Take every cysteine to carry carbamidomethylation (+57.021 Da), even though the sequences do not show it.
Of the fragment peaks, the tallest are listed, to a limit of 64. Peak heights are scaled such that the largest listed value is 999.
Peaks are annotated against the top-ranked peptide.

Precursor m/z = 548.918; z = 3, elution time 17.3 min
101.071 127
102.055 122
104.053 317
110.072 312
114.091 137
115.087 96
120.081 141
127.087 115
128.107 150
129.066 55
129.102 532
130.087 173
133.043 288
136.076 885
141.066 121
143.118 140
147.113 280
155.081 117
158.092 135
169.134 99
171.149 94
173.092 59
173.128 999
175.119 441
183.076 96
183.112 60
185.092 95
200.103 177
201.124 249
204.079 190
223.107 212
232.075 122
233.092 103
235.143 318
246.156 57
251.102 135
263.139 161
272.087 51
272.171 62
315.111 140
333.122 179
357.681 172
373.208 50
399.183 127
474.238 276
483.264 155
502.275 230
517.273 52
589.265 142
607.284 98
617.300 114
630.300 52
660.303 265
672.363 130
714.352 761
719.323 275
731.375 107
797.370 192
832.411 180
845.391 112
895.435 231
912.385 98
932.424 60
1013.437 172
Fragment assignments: 175.119 -> y1 +R, 474.238 -> y4 +GNQ, 589.265 -> y5 +D, 660.303 -> y6 +A, 797.370 -> y7 +H, 399.183 -> y7++, 912.385 -> y8 +D, 1013.437 -> y9 +T, 607.284 -> y11++ +TV, 201.124 -> b2 +SL, 158.092 -> y1-NH3, 183.112 -> b2-H2O, 173.128 -> a2, 315.111 -> int. CAT-H2O, 333.122 -> int. CAT, 373.208 -> int. ATVT, 101.071 -> Q immonium, 110.072 -> H immonium, 133.043 -> C(cam) immonium
Interpretation: SLCATVTDHADGNQR (prob. 99%)
Modified residues: only the fixed ones | Calculated mass: 1643.7322 Da | Explained intensity: 35% | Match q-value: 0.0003 | Taxon: Phaeodactylum tricornutum | Observed mass: 1643.732 Da | Order not fixed by the main ion series: S1-L2, C3-A4, T5-V6, G12-Q14

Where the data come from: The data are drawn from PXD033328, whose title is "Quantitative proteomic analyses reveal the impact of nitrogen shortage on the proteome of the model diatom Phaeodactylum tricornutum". Sample: Phaeodactylum tricornutum. Recorded for this sample: strain: Pt1 CCMP2561; material: cells; time: 7 days. The protein sample was treated with trypsin for digestion. For these measurements the instrument was Q Exactive HF and fragmentation was done by HCD.